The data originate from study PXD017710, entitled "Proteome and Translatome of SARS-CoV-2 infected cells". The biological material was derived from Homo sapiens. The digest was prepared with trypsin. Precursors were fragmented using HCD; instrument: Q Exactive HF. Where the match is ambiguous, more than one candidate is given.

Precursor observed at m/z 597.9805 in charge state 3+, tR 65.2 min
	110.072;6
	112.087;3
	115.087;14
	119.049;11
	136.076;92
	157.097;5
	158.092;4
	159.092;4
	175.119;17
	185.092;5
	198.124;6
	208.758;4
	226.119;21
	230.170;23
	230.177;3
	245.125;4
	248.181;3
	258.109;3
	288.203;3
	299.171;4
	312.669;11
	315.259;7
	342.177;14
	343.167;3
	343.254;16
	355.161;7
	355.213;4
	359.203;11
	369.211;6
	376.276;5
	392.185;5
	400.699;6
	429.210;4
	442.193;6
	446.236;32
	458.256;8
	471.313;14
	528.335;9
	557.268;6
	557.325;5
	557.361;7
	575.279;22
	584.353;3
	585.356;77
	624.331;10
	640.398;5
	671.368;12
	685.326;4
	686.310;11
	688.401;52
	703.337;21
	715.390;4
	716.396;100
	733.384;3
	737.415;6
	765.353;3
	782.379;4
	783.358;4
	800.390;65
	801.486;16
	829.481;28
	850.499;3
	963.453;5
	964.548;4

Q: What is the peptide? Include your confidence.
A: (tmt)-LQGGMLYPQESPSR - confident

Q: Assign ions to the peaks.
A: 175.119 is y1, 359.203 is y3, 446.236 is y4, 575.279 is y5, 703.337 is y6, 800.390 is y7, 400.699 is y7 2+, 963.453 is y8, 343.254 is b1, 471.313 is b2, 528.335 is b3, 585.356 is b4, 716.396 is b5, 829.481 is b6, 158.092 is y1-NH3, 245.125 is y2-NH3, 342.177 is y3-NH3, 429.210 is y4-NH3, 557.268 is y5-H2O, 685.326 is y6-H2O, 686.310 is y6-NH3, 343.167 is y6-H2O 2+, 782.379 is y7-H2O, 783.358 is y7-NH3, 392.185 is y7-NH3 2+, 315.259 is a1, 557.361 is a4, 688.401 is a5, 801.486 is a6, 157.097 is internal-SP-CO, 185.092 is internal-SP, 198.124 is internal-PQ-CO, 226.119 is internal-PQ, 258.109 is internal-QE, 355.161 is internal-PQE, 442.193 is internal-PQES, 112.087 is imm. R-NH3, 136.076 is imm. Y, 230.170 is whole tag